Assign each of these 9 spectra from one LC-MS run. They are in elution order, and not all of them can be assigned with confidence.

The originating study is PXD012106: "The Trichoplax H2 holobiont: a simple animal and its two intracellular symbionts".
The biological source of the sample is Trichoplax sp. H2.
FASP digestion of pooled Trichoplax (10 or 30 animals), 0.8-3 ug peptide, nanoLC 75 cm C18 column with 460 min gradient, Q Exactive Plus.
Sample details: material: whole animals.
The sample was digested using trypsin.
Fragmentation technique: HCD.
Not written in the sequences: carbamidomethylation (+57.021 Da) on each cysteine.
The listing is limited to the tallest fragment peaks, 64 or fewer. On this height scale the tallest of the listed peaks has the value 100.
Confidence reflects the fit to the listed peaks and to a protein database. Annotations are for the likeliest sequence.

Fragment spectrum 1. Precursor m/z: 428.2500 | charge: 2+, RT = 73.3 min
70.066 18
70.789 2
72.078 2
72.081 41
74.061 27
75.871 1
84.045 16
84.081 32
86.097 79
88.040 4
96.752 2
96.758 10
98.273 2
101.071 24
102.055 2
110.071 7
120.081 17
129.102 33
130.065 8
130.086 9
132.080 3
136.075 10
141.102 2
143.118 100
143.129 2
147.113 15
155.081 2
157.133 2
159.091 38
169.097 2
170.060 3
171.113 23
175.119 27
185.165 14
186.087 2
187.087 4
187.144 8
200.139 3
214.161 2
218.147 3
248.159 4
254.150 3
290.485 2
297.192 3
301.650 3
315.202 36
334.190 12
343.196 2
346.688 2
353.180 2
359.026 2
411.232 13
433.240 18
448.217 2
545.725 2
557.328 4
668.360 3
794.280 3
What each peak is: 147.113 y1 +K, 218.147 y2 +A, 315.202 y3 +P, 557.328 y5 +EL, 343.196 y6(2+) +Q, 171.113 b2 +GL, 129.102 y1-18, 130.086 y1-17, 200.139 y2-18, 297.192 y3-18, 668.360 y6-17, 334.190 y6-18(2+), 143.118 a2, 141.102 internal PA-28, 169.097 internal PA, 70.066 imm. P, 84.045 imm. E-18, 84.081 imm. K-17, 86.097 imm. L/I, 101.071 imm. Q, 102.055 imm. E
Best candidate: GLQELPAK
ID confidence: fair

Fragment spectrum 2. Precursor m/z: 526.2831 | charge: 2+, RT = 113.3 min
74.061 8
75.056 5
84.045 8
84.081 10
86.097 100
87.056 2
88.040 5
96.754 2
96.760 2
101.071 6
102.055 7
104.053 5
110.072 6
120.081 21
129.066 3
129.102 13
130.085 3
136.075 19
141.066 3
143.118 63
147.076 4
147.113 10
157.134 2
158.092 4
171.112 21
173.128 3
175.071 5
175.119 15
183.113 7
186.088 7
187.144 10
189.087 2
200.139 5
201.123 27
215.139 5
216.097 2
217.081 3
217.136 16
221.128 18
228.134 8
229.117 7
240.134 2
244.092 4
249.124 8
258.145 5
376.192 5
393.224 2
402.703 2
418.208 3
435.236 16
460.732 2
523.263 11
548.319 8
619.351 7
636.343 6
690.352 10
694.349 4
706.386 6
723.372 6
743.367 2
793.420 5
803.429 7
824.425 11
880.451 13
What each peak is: 175.119 y1 +R, 435.236 y3 +PY, 548.319 y4 +L, 619.351 y5 +A, 706.386 y6 +S, 793.420 y7 +S, 880.451 y8 +S, 171.112 b2 +GI, 258.145 b3 +S, 158.092 y1-17, 418.208 y3-17, 240.134 b3-18, 143.118 a2, 147.076 internal SS-28, 173.128 internal IS-28, 175.071 internal SS, 183.113 internal IS-18, 201.123 internal IS, 86.097 imm. L/I, 136.075 imm. Y
Best candidate: GISSSALPYR selected as M+1
ID confidence: good

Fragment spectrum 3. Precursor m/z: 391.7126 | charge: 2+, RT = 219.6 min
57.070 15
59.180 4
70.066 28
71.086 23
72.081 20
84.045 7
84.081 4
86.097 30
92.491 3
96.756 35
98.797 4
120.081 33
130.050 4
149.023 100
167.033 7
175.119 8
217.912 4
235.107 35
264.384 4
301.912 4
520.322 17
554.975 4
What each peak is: 175.119 y1 +R, 235.107 b2 +SF, 84.081 imm. K-17, 120.081 imm. F
Best candidate: SFTSGKR
ID confidence: tentative

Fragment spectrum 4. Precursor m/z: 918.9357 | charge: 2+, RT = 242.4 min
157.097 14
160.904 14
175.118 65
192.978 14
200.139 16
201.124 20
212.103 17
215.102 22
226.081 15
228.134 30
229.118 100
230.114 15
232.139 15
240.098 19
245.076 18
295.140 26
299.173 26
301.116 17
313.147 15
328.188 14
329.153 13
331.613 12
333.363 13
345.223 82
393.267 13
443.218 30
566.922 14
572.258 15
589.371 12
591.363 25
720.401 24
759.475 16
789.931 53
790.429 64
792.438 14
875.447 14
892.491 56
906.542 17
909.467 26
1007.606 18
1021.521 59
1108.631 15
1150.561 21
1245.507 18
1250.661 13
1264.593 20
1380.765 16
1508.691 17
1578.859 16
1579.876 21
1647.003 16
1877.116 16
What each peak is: no ion series assigned
Best candidate: no peptide assigned
Some peaks fit a peptide that may have been co-isolated: IDVDENEETAEFVGIR (2+), giving 175.118 y1, 229.118 b2, 328.188 b3, 345.223 y3, 572.258 b5, 591.363 y5, 720.401 y6, 892.491 y8, 1245.507 b11, 1508.691 y13

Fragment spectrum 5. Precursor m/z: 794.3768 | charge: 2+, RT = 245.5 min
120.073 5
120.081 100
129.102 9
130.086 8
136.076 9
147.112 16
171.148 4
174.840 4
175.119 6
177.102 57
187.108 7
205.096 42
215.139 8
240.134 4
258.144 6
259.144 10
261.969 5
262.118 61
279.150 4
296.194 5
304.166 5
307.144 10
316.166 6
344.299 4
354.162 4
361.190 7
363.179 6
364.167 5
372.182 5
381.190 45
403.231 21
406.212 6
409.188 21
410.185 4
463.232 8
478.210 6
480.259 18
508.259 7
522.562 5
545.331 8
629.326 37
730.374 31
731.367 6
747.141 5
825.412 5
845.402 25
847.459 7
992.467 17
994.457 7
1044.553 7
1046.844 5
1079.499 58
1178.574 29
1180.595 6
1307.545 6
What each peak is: no ion series assigned
Best candidate: no reliable match

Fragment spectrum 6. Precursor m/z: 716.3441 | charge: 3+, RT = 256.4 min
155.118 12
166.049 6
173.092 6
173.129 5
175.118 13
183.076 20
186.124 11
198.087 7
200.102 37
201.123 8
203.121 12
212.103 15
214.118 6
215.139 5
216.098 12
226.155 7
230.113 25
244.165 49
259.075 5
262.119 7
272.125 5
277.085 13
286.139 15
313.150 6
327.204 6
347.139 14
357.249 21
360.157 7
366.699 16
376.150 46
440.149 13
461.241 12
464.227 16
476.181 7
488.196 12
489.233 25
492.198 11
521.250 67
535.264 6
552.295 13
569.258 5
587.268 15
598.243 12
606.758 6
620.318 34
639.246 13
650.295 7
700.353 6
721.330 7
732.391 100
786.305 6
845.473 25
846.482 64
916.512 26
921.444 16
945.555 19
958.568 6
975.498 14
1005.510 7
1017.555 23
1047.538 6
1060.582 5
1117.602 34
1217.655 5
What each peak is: no ion series assigned
Best candidate: no peptide assigned
Some peaks fit a peptide that may have been co-isolated: SDIGDVILVGGMTR (2+), giving 175.118 y1, 464.227 y4, 488.196 b5, 521.250 y5, 587.268 b6, 620.318 y6, 700.353 b7, 846.482 y8, 945.555 y9, 1060.582 y10, 1117.602 y11

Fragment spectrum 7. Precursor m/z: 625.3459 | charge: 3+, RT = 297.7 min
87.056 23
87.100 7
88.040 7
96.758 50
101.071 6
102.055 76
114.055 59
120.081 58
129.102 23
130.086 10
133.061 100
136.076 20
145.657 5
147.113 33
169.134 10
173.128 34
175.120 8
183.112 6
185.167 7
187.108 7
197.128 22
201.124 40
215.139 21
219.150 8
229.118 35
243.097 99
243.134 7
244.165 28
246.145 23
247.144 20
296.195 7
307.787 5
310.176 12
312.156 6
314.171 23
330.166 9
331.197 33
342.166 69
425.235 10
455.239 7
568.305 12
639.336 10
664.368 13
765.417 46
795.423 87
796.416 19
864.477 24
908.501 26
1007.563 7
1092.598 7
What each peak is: 147.113 y1 +K, 244.165 y2 +P, 331.197 y3 +S, 664.368 y6 +SFV, 765.417 y7 +T, 864.477 y8 +V, 1092.598 y10 +VE, 201.124 b2 +LS, 129.102 y1-18, 130.086 y1-17, 314.171 y3-17, 183.112 b2-18, 568.305 b6-18, 173.128 a2, 296.195 internal PVV, 312.156 internal EVT-18, 330.166 internal EVT, 87.056 imm. N, 102.055 imm. E, 120.081 imm. F
Best candidate: LSNTGLPVVEVTSFVSPK
ID confidence: good
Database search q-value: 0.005
Protein match: hydroxymethylglutaryl-CoA lyase (TRIADDRAFT_61193, B3SAA4)

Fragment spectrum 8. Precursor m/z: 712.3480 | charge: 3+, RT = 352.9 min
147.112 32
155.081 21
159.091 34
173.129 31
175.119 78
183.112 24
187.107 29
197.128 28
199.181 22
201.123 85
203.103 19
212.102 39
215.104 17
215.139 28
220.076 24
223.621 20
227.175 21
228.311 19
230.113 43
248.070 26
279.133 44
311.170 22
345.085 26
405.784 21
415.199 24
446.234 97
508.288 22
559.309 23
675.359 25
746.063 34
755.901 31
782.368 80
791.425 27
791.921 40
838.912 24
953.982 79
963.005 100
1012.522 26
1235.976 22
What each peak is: no ion series assigned
Best candidate: not identified

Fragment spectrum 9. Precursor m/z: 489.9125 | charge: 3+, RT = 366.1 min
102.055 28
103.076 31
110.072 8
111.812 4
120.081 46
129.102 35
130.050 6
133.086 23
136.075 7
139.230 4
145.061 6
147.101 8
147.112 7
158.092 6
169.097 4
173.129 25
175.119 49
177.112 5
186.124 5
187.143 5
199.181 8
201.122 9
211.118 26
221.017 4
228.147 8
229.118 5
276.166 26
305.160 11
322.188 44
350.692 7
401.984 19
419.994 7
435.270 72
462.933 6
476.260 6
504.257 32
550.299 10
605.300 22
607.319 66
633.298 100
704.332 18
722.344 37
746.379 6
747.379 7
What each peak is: no ion series assigned
Best candidate: no peptide assigned